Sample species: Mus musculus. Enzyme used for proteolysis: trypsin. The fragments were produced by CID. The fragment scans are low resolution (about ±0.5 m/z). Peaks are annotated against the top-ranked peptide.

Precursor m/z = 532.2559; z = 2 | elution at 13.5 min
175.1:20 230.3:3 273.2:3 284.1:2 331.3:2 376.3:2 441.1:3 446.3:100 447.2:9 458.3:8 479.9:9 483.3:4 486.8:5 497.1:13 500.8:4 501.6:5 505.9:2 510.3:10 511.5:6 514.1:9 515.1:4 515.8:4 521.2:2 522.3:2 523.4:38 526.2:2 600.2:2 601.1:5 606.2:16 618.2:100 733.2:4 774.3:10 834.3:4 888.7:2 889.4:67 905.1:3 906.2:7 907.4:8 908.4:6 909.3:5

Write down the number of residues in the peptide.
7 residues.

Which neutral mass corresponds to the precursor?
The neutral mass is 1062.497 Da, from (m/z − 1.00728) × 2.

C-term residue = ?
R (arginine).

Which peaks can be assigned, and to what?
175.1 y1, 458.3 y4, 618.2 y5, 733.2 y6, 331.3 b1, 446.3 b2, 606.2 b3, 774.3 b5, 889.4 b6, 273.2 y2-NH3, 441.1 y4-NH3, 600.2 y5-H2O, 523.4 prec-H2O^2, 447.2 b2 13C

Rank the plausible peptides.
1. (+229.16)-TDC(+57.02)PADR | high